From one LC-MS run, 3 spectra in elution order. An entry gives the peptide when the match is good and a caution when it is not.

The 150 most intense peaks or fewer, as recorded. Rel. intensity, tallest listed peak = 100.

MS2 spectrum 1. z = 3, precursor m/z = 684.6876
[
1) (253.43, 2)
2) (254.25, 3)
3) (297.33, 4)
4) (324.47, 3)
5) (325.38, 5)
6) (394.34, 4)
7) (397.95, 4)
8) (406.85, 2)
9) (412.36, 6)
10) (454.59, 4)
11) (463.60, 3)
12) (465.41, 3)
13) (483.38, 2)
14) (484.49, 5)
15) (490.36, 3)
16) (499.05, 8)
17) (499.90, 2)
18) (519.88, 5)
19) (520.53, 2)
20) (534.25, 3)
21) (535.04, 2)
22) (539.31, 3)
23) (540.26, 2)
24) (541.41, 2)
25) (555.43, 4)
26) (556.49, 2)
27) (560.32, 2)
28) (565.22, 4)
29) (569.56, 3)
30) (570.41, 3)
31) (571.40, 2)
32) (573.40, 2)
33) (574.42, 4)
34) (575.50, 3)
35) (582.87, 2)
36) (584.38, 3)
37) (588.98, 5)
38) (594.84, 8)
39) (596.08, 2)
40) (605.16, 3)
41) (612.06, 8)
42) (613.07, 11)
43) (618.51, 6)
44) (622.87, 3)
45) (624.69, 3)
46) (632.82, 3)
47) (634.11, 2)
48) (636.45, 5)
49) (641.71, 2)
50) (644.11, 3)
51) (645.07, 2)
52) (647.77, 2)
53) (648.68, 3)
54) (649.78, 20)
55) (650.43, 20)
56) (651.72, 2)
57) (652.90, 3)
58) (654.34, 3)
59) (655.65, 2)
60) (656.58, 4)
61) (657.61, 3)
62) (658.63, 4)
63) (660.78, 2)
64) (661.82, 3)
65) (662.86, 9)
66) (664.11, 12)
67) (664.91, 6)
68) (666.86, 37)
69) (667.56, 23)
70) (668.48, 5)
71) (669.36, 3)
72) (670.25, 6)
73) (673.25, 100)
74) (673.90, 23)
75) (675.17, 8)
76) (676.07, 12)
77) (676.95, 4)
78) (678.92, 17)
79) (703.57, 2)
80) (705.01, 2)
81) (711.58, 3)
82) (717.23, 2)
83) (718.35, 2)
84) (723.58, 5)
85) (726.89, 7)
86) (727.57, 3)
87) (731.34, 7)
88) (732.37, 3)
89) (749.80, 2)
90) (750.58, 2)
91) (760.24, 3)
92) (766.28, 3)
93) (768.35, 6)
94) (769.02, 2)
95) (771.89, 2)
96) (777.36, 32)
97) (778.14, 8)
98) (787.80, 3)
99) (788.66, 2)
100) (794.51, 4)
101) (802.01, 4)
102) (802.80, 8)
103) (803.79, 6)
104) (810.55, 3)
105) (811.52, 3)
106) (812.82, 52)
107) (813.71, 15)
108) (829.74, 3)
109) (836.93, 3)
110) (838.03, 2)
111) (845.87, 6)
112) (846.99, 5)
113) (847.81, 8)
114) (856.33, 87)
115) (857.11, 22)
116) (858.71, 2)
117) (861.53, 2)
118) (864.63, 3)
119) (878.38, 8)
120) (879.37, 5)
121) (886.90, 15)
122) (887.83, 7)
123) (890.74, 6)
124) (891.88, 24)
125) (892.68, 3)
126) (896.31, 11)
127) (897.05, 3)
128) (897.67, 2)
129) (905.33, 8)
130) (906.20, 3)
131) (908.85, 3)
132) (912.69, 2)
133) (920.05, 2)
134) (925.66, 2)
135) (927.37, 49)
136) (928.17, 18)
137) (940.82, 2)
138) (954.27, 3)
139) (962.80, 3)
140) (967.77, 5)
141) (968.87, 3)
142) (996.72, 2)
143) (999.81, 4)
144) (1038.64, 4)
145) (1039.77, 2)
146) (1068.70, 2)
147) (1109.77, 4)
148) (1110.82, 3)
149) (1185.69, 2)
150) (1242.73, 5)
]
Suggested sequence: QAAASATQTIAAAQH[+57.0215]AASTPK
Chance of being right: 70%
Peaks accounted for:
499.05	b(11)-H2O++
678.92	precursor-H2O+++
777.36	y(15)++
812.82	y(16)++
856.33	y(17)++
891.88	y(18)++
896.31	y(8)+
905.33	b(19)++
927.37	y(19)++

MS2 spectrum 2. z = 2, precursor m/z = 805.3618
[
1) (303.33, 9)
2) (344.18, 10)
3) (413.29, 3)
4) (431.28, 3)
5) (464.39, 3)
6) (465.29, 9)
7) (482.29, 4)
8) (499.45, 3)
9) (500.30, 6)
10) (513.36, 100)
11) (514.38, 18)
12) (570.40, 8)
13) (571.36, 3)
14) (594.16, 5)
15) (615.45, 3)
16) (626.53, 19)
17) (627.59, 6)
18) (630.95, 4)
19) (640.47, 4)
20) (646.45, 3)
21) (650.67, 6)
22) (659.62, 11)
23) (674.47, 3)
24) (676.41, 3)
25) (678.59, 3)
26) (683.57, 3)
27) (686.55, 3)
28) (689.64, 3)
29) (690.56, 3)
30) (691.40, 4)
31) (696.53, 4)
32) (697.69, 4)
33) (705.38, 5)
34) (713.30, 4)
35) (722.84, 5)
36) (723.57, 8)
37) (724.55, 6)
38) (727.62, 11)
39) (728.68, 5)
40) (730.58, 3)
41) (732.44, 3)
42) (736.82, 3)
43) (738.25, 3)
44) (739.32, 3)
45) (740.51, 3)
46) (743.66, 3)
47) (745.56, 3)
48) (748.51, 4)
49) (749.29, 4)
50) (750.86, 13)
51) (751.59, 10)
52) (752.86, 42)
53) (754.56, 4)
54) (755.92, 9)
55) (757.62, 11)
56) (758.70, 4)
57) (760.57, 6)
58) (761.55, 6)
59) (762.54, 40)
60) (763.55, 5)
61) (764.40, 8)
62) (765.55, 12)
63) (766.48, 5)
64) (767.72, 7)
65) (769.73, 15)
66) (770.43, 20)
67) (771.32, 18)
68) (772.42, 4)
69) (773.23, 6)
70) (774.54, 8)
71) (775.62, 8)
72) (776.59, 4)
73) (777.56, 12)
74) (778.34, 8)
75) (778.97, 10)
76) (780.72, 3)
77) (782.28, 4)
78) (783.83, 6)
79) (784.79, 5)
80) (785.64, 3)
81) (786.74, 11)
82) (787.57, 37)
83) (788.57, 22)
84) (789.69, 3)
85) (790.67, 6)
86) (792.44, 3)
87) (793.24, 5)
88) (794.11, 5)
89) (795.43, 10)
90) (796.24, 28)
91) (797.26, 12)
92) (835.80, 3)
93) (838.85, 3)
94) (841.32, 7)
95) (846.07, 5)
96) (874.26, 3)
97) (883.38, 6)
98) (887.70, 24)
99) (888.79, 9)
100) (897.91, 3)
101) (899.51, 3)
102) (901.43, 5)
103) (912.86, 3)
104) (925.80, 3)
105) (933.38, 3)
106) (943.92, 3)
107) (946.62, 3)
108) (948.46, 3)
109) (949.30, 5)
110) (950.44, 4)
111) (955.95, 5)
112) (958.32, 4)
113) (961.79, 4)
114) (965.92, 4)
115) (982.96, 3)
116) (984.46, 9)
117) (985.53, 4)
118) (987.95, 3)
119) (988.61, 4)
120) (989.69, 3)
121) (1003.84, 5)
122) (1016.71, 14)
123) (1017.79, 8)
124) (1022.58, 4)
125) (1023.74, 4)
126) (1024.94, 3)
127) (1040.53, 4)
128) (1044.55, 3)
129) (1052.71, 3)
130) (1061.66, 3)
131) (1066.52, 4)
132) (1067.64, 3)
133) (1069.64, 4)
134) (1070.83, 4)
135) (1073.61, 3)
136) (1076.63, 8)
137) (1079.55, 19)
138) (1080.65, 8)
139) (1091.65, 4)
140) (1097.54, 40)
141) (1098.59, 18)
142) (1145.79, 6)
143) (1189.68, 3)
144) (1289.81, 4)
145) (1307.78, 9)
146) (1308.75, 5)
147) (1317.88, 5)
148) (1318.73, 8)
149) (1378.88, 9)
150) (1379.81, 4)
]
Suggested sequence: YED[+57.0215]EEC[+57.0215]TLPIAGR
Chance of being right: 45%
Alternatives: [+57.0215]-YEDEEC[+57.0215]TLPIAGR [25%]; YE[+57.0215]DEEC[+57.0215]TLPIAGR [10%]
Positional isomers that this scan does not fully resolve.
Peaks accounted for for the leading candidate:
303.33	y(3)+
465.29	b(3)+
513.36	y(5)+
514.38	y(5)+ 13C
626.53	y(6)+
627.59	y(6)+ 13C
659.62	y(11)++
705.38	b(5)-H2O+
723.57	b(5)+
727.62	y(7)+
728.68	y(7)+ 13C
883.38	b(6)+
887.70	y(8)+
888.79	y(8)+ 13C
984.46	b(7)+
985.53	b(7)+ 13C
1016.71	y(9)+
1017.79	y(9)+ 13C
1079.55	b(8)-H2O+
1080.65	b(8)-H2O+ 13C
1097.54	b(8)+
1098.59	b(8)+ 13C
1145.79	y(10)+
1307.78	b(10)+
1308.75	b(10)+ 13C
1378.88	b(11)+
1379.81	b(11)+ 13C

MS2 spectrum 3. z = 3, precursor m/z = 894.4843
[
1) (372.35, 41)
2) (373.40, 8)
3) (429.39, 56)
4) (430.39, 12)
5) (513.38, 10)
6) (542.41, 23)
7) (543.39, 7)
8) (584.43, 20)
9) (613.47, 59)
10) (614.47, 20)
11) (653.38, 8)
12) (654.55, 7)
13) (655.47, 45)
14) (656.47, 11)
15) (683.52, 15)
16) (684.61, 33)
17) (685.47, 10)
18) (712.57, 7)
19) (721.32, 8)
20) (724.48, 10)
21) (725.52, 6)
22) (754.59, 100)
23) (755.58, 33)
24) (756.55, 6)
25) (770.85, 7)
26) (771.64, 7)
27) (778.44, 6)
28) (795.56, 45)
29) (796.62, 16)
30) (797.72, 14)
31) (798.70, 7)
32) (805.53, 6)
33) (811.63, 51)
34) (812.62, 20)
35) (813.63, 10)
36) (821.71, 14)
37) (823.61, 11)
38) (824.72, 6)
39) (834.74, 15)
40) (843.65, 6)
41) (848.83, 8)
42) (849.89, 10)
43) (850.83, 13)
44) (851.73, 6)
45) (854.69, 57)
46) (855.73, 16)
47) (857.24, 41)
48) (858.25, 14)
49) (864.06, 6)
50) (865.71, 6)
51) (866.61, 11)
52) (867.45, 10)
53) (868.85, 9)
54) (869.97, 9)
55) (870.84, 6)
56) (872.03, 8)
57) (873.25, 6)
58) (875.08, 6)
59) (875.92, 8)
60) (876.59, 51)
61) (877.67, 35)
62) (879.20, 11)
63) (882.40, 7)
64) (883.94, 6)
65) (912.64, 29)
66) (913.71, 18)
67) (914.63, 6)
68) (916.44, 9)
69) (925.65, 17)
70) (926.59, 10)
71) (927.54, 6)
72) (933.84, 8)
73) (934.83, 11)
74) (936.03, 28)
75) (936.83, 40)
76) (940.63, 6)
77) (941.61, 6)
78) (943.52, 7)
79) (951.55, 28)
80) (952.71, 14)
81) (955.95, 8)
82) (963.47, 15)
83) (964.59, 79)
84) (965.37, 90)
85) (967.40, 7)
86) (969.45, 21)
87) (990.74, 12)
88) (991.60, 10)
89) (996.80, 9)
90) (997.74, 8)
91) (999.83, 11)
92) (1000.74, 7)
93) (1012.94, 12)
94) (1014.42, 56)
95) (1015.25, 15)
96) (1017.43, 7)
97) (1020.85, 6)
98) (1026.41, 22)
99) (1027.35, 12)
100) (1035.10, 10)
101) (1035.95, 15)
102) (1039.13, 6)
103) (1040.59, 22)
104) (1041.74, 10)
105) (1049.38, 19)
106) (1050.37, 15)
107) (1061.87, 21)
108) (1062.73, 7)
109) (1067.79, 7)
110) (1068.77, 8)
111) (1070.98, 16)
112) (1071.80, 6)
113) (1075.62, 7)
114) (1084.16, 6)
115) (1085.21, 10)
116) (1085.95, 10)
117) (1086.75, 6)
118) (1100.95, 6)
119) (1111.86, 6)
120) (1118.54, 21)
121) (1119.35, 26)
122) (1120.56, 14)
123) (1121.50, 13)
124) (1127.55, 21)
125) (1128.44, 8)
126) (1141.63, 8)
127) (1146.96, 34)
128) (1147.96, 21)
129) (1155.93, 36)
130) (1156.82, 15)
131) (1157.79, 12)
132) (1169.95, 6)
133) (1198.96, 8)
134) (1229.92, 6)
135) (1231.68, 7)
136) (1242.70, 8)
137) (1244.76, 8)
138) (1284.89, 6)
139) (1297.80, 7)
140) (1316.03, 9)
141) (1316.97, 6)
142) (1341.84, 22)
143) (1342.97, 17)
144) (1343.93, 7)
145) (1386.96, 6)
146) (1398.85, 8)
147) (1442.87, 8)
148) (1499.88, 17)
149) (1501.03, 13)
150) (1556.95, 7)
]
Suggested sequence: unidentified

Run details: Species: Homo sapiens. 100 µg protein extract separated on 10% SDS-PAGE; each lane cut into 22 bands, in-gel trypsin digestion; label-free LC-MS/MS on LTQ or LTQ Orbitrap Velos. Experimental condition: material: carotid atherosclerotic plaque tissue; clinical group: carotid atherosclerosis; method: SDS-PAGE in-gel tryptic digest, label-free LC-MS/MS; fraction: gel band 1. The enzyme used for digestion was trypsin. MS/MS fragmentation: CID. MS2 resolution: low (0.5 m/z tolerance).